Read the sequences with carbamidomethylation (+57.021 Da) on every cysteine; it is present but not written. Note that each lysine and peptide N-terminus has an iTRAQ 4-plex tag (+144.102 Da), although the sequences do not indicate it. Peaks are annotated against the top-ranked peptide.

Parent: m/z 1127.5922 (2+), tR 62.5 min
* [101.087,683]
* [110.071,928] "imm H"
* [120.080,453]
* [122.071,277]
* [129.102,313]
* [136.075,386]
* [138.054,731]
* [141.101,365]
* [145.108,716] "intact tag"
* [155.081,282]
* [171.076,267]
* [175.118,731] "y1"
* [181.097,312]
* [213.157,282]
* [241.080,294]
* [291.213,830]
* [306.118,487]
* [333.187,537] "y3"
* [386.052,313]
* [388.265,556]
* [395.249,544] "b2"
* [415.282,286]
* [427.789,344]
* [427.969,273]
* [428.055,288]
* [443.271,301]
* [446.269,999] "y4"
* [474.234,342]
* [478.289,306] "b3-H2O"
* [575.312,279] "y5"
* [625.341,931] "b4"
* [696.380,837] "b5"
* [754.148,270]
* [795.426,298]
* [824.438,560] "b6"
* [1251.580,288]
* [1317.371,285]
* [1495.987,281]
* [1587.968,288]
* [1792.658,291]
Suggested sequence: LHTEAQIQEEGTVVELTGR
ID confidence: probable, 90%
Mods: only the fixed ones
Share of listed intensity explained: 41%
Cleavages seen: 8 of 18
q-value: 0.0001
Organism: Homo sapiens
Observed mass: 2253.170 Da
Residues the ladder does not order: L1-H2, T3-E4, I7-V14, T17-G18

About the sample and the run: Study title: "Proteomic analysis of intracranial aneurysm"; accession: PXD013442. The origin of the sample is Homo sapiens. Sample conditions: material: brain vessel tissue; groups in itraq mix: control and three intracranial aneurysm subgroups (pooled). Enzyme used for proteolysis: trypsin. Spectra were acquired by HCD fragmentation; the instrument was LTQ Orbitrap.